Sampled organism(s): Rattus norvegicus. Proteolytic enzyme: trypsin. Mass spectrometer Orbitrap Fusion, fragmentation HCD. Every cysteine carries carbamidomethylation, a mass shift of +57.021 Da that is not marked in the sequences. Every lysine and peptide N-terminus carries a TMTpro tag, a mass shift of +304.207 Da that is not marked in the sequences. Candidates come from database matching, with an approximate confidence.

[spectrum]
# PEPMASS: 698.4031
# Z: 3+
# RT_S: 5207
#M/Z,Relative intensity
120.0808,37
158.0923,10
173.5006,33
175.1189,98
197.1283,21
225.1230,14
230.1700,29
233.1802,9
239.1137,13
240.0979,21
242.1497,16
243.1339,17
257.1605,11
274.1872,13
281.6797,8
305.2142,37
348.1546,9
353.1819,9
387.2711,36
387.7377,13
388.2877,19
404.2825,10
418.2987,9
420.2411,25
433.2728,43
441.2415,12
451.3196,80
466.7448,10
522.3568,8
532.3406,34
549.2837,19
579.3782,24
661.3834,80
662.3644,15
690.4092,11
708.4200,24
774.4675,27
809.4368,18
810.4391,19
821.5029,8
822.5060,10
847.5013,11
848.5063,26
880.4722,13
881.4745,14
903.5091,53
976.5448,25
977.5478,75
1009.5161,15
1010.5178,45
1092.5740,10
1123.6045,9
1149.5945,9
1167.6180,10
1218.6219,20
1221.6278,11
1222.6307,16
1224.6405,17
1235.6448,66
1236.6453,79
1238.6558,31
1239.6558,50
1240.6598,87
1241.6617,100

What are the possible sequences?
1. QVELELQQIEQK - 90%

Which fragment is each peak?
{"281.6797": "y2-NH3++", "305.2142": "tag ion", "433.2728": "b1+", "451.3196": "y1+", "532.3406": "b2+", "579.3782": "y2+", "661.3834": "b3+", "690.4092": "y3-H2O+", "708.4200": "y3+", "774.4675": "b4+", "821.5029": "y4+", "903.5091": "b5+"}

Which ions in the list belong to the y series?
y1, y2, y3 and y4.

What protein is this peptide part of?
Vacuolar protein sorting-associated protein 52 homolog (Vps52, O55166), residues 86 to 97.

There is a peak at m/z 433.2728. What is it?
m/z 433.2728 is labelled b1+, which refers to the first residue (Q), charge 1+.

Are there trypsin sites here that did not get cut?
No site was missed.